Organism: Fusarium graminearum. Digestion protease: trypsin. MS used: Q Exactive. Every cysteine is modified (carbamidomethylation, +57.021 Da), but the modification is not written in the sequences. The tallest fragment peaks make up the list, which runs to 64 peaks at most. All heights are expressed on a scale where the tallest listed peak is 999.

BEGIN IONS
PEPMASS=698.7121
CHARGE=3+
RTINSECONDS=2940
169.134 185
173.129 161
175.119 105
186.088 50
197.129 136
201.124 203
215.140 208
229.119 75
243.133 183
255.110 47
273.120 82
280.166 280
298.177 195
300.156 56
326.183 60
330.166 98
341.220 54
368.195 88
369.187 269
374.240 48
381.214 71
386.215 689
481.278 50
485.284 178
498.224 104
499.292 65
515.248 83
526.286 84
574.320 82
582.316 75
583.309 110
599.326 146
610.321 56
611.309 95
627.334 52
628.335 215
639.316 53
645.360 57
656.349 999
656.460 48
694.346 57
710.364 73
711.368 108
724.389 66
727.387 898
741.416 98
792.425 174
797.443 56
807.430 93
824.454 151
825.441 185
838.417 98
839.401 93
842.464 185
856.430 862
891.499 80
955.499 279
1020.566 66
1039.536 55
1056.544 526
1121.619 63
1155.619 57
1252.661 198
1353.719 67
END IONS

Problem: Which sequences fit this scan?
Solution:
- LESANLLTPVTVEAGNVPNR: 99%

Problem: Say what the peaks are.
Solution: 169.134 internal PV-CO; 173.129 internal VT-CO; 175.119 y1; 197.129 internal PV; 201.124 internal VT; 215.140 a2; 229.119 internal VE; 243.133 b2; 255.110 internal SAN-H2O; 273.120 internal SAN; 280.166 internal TPV-H2O; 298.177 internal TPV; 300.156 internal VEA; 330.166 b3; 341.220 internal NLL; 368.195 internal GNVP; 369.187 y3-NH3; 386.215 y3; 485.284 y4; 498.224 b5-NH3; 515.248 b5; 526.286 internal PVTVE; 599.326 y5; 610.321 b6-H2O; 611.309 b6-NH3; 628.335 b6; 639.316 y6-NH3; 656.349 y6; 710.364 y7-NH3; 724.389 b7-NH3; 727.387 y7; 741.416 b7; 824.454 b8-H2O; 825.441 b8-NH3; 838.417 y8-H2O; 839.401 y8-NH3; 842.464 b8; 856.430 y8; 955.499 y9; 1020.566 b10-H2O; 1056.544 y10; 1121.619 b11-H2O; 1155.619 y11; 1252.661 y12; 1353.719 y13
Probably mixed in: ANCIDSTAPAAEVFAAEVQK, charge 3, m/z 698.01; its peaks: 186.088 b2; 374.240 y3; 574.320 y5; 645.360 y6; 792.425 y7; 891.499 y8